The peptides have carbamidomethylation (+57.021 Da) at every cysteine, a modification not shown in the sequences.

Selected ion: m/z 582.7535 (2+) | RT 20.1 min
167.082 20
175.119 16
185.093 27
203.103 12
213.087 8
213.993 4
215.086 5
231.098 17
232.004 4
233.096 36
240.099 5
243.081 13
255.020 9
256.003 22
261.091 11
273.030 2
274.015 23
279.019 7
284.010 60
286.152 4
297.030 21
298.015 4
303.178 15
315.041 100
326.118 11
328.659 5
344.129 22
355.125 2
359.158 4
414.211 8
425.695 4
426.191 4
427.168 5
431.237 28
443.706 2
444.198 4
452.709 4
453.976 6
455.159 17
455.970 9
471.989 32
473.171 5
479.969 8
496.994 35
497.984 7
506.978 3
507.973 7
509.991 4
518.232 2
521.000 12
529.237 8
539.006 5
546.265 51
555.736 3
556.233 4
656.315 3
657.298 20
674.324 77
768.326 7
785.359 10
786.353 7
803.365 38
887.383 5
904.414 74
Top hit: EMTEQDQQR
Confidence in the match: 99%
Precursor mass error: +4.1 ppm; Intensity explained: 50%; From protein: Creatine kinase S-type, mitochondrial (CKMT2, P17540); Taxon: Homo sapiens; Measured neutral mass: 1163.492 Da
Fragment annotation:
167.082 20 none
175.119 16 y1
185.093 27 none
203.103 12 TE-CO internal
213.087 8 TE-H2O internal
213.993 4 none
215.086 5 none
231.098 17 TE internal
232.004 4 none
233.096 36 a2
240.099 5 none
243.081 13 b2-H2O
255.020 9 none
256.003 22 none
261.091 11 b2
273.030 2 none
274.015 23 none
279.019 7 none
284.010 60 none
286.152 4 y2-NH3
297.030 21 none
298.015 4 none
303.178 15 y2
315.041 100 none
326.118 11 none
328.659 5 y5-H2O++
344.129 22 b3-H2O
355.125 2 none
359.158 4 TEQ internal
414.211 8 y3-NH3
425.695 4 none
426.191 4 none
427.168 5 none
431.237 28 y3
443.706 2 y7-H2O++
444.198 4 y7-NH3++
452.709 4 y7++
453.976 6 none
455.159 17 none
455.970 9 none
471.989 32 none
473.171 5 b4-H2O
479.969 8 none
496.994 35 none
497.984 7 none
506.978 3 none
507.973 7 none
509.991 4 none
518.232 2 y8++
521.000 12 none
529.237 8 y4-NH3
539.006 5 none
546.265 51 y4
555.736 3 none
556.233 4 none
656.315 3 y5-H2O
657.298 20 y5-NH3
674.324 77 y5
768.326 7 none
785.359 10 y6-H2O
786.353 7 none
803.365 38 y6
887.383 5 y7-NH3
904.414 74 y7

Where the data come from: Source organism: Homo sapiens. The spectra were recorded with HCD fragmentation.